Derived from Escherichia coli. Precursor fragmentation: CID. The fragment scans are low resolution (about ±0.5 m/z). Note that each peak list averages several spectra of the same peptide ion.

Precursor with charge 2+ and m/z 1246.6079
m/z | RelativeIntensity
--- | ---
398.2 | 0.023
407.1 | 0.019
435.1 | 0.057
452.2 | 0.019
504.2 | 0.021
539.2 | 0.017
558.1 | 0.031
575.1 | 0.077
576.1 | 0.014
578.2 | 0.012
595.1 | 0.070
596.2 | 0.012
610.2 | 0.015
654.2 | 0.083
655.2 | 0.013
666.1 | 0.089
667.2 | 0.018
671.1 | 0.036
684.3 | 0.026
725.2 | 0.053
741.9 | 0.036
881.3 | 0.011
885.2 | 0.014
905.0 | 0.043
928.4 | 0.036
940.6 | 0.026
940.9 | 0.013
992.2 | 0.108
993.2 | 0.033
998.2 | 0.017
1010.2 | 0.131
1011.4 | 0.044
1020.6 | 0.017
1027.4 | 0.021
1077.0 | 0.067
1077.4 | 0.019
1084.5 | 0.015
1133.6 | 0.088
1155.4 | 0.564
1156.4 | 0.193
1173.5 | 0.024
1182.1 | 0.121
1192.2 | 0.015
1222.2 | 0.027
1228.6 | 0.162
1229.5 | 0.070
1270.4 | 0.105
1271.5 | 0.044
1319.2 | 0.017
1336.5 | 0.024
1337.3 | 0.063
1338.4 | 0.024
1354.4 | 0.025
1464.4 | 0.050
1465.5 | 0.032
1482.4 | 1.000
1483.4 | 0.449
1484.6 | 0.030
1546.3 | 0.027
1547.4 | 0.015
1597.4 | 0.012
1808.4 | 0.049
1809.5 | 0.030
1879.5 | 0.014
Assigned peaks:
y9 928.4
y11 +AR 1155.4
y12 +D 1270.4
y14 +PD 1482.4
y14++ 741.9
y17++ +PND 905.0
y20++ +LC(+57.02)A 1077.0
y21++ +I 1133.6
y22++ +P 1182.1
b9 1010.2
b11 +PD 1222.2
b12 +D 1337.3
y14-H2O 1464.4
b4-H2O 435.1
b5-H2O 595.1
b6-H2O 666.1
b9-H2O 992.2
b5-H2O 13C 596.2
b6-H2O 13C 667.2
y11 13C 1156.4
y12 13C 1271.5
b12 13C 1338.4
y14 13C 1483.4
Suggested sequence: EPILC(+57.02)APNDPDDARPLSAVQGEK (confident, 99%)
Formula: C105H170N30O38S
Matched intensity: 73%
Bond coverage: 8 of 22
Protein match: Aconitate hydratase B (acnB, P36683)
Position in protein: 679-701
Organism: Escherichia coli
Order taken from the database: L4-A6, P7-D9, P10-D11, A13-R14, P15-K23